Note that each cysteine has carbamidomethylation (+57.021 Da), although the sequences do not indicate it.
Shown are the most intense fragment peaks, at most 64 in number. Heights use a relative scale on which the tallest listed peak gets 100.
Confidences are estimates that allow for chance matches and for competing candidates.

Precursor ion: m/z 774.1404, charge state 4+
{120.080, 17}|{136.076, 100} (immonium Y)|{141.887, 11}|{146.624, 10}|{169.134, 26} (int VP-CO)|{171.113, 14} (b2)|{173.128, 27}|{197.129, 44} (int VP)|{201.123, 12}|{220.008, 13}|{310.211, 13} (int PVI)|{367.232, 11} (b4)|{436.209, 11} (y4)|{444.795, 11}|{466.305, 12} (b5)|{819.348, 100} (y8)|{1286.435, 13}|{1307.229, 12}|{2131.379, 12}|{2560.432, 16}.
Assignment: LGVPVIGVVDTNHSPEGIDYVIPGNDDSSK
How sure: 60%

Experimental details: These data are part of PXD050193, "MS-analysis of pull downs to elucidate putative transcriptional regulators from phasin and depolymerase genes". The specimen is from Cupriavidus necator H16. The sample: strain: Re2058/pCB113 (derived from H16); material: promoter pull-down eluate from crude protein extract; medium: mineral salts medium with canola oil and urea; treatment: promoter DNA pull-down. Digestion was done with trypsin. The instrument used was Q Exactive HF. Where isotope peaks gave a fragment's charge, it was converted to its singly charged m/z.